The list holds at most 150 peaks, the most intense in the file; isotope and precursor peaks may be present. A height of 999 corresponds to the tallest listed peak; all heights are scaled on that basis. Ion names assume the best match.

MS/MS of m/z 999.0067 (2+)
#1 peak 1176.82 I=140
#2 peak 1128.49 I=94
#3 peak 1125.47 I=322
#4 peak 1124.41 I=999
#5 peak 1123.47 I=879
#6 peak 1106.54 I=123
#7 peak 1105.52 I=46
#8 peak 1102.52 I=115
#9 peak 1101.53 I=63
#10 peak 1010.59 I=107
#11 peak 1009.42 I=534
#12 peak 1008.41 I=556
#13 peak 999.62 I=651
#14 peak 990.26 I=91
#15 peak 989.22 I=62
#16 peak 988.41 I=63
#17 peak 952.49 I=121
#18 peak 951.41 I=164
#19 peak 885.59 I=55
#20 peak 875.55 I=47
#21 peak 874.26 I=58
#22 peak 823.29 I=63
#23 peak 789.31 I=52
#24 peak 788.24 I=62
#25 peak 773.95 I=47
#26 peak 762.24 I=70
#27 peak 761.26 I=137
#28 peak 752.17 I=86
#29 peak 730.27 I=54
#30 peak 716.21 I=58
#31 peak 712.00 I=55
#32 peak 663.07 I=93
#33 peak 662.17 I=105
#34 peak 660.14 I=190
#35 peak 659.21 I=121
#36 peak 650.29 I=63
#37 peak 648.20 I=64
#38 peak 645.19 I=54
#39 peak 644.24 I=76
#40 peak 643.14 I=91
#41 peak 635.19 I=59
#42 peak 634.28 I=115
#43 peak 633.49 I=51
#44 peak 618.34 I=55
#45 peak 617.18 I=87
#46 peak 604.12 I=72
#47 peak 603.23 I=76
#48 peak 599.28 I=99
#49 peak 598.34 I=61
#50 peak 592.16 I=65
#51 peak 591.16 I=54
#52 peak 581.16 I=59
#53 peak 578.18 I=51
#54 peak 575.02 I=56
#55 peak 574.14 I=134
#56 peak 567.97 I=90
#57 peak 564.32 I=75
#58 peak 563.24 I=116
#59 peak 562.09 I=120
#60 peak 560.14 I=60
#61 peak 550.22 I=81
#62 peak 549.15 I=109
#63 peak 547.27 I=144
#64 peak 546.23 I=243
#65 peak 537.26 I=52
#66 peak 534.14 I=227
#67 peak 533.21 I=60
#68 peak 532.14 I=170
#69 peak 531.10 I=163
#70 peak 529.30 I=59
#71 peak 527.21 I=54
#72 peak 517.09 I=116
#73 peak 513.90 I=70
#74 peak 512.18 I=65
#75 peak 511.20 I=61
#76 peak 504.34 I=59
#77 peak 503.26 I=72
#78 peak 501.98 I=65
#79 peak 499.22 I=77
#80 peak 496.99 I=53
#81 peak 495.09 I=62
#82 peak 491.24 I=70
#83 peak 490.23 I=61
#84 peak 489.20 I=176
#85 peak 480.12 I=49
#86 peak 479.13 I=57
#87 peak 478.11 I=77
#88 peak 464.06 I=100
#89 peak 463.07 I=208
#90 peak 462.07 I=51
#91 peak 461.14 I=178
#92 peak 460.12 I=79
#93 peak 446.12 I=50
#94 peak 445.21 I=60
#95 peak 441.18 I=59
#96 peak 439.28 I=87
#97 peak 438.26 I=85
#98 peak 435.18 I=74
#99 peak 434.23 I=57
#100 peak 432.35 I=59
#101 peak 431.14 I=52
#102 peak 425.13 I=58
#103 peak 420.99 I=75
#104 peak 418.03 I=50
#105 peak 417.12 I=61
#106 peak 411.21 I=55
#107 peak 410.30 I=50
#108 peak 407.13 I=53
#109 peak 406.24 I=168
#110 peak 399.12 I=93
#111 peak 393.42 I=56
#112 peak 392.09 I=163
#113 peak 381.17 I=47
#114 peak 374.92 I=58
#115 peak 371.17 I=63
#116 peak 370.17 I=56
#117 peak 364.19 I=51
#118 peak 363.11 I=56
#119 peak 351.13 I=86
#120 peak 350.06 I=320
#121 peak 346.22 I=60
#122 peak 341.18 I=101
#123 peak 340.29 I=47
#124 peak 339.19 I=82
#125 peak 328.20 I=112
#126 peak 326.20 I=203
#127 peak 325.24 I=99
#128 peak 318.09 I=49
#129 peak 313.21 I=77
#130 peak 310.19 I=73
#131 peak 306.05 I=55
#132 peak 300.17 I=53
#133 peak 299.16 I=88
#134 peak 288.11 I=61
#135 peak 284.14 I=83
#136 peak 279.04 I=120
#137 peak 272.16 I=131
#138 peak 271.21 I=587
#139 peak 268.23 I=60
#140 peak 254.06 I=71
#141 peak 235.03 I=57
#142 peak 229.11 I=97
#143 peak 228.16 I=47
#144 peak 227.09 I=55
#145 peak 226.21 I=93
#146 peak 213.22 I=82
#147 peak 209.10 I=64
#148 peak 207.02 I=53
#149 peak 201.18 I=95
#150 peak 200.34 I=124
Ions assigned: 254.06 = b3-NH3, 271.21 = b3, 288.11 = y2, 406.24 = a4, 417.12 = b4-NH3, 434.23 = b4, 489.20 = y5, 490.23 = y5 isotope, 531.10 = b5-H2O, 532.14 = b5-NH3, 533.21 = b5-NH3 isotope, 546.23 = y6, 549.15 = b5, 634.28 = a6, 662.17 = b6, 761.26 = b7, 762.24 = b7 isotope, 951.41 = y9, 952.49 = y9 isotope, 1008.41 = y10, 1105.52 = y11-H2O, 1123.47 = y11
ID: AQAYDLVLN[Deamidated]GYELGGGSIR
Confidence: 0.90
Modified residues: deamidation on N9
Monoisotopic mass: 1995.9902 Da
Mass error: +4.3 ppm
Protein match: Aspartate--tRNA(Asp/Asn) ligase (aspS, O32038)
Location: 474-492
Species: Bacillus subtilis
Precursor neutral mass: 1995.999 Da

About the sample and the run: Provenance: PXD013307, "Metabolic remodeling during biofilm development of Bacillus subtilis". The sample was sourced from Bacillus subtilis subsp. subtilis NCIB 3610 = ATCC 6051 = DSM 10. The sample: strain: NCIB 3610; material: pellicle biofilm cells; time: 32 h. The protease here was trypsin. These are HCD spectra. Low-resolution MS/MS; allow 0.5 m/z on fragment masses.